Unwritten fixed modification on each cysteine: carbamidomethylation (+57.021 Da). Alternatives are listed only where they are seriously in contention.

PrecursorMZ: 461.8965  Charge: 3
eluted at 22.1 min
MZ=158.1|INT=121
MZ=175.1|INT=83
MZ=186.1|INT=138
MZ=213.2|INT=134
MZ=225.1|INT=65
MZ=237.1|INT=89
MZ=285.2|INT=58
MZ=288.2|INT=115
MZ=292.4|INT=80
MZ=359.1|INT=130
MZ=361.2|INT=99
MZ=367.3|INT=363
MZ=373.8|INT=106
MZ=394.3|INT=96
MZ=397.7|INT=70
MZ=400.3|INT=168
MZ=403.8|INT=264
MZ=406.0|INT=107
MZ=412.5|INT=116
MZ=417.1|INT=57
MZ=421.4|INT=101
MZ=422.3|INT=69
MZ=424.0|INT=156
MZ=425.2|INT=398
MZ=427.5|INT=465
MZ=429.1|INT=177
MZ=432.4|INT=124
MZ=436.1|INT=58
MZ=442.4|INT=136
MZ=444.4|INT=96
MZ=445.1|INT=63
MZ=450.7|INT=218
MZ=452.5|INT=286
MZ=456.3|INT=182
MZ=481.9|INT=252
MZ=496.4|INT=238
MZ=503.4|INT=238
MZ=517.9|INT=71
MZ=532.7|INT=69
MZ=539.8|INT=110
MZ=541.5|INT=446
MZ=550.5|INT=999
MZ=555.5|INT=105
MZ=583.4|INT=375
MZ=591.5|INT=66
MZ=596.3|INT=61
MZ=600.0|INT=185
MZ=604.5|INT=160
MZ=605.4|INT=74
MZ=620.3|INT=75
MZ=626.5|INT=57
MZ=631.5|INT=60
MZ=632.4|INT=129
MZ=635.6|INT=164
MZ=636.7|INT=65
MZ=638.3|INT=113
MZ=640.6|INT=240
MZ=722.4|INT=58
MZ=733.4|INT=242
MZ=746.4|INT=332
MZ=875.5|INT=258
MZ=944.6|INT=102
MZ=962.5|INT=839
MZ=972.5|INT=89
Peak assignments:
175.1 → y1 +R
288.2 → y2 +L
425.2 → y3 +H
213.2 → y3++
496.4 → y4 +A
583.4 → y5 +S
292.4 → y5++
746.4 → y6 +Y
373.8 → y6++
875.5 → y7 +E
962.5 → y8 +S
481.9 → y8++
550.5 → y9++ +H
367.3 → y9+++
600.0 → y10++ +V
635.6 → y11++ +A
186.1 → b2 +NA
285.2 → b3 +V
422.3 → b4 +H
638.3 → b6 +SE
541.5 → y9-H2O++
626.5 → y11-H2O++
620.3 → b6-H2O
539.8 → b10-H2O++
596.3 → b11-H2O++
158.1 → a2 or y1-NH3
Possible identities:
1. NAVHSEYSAHLR - 0.99
Modifications: none; Monoisotopic mass: 1382.6691 Da; Explained intensity: 55%; Backbone bonds with an ion: 11 of 11; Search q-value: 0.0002

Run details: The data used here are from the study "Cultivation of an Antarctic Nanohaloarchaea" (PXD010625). Experimental condition: run type: fraction series; organism: Candidatus Nanohaloarchaeum antarcticus with Halorubrum lacusprofundi (enrichment co-culture); material: cells (whole cell protein extract); extract: SDS-PAGE gel slice, in-gel trypsin digest; fraction: gel slice 95-175 kDa. The peptides result from digestion with trypsin. Data were collected on Orbitrap Fusion Lumos. Fragment masses are of low resolution, good to about 0.5 m/z.